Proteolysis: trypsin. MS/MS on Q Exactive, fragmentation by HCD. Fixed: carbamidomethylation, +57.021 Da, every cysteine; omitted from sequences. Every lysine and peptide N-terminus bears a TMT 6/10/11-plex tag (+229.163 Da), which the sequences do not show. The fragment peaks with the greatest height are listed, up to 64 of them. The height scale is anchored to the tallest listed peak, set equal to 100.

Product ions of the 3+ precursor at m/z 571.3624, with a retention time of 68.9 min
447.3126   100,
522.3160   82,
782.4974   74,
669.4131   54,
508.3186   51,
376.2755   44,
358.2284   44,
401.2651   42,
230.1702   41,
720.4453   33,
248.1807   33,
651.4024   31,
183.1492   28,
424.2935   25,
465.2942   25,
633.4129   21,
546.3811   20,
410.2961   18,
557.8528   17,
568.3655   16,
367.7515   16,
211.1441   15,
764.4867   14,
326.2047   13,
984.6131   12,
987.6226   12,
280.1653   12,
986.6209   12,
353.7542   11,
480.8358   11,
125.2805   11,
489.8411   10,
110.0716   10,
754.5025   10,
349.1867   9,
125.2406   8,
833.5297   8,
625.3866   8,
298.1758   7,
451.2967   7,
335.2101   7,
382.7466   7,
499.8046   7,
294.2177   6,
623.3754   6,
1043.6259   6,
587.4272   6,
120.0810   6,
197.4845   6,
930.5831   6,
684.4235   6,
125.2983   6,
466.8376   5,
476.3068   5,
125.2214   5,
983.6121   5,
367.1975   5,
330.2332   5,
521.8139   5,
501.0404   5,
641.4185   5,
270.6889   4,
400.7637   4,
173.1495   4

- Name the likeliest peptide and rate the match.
  * QPLTLPLSSVAK, probability 0.99

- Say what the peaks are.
  183.1492 = internal PL-CO | 211.1441 = internal PL | 230.1702 = cleaved tag | 280.1653 = internal PLS-H2O | 298.1758 = internal PLS | 330.2332 = a1 | 358.2284 = b1 | 376.2755 = y1 | 447.3126 = y2 | 546.3811 = y3 | 568.3655 = b3 | 633.4129 = y4 | 641.4185 = a4 | 651.4024 = b4-H2O | 669.4131 = b4 | 720.4453 = y5 | 754.5025 = a5 | 764.4867 = b5-H2O | 782.4974 = b5 | 833.5297 = y6 | 930.5831 = y7

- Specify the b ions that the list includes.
  b1, b3, b4 and b5.

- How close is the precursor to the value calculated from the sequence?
  By calculation the m/z is 571.3623, which means an error of +0.2 ppm.

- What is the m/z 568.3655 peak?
  The ion b3 gives the peak at m/z 568.3655; it corresponds to the first 3 residues (QPL), charge 1+.

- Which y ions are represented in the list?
  y1, y2, y3, y4, y5, y6 and y7.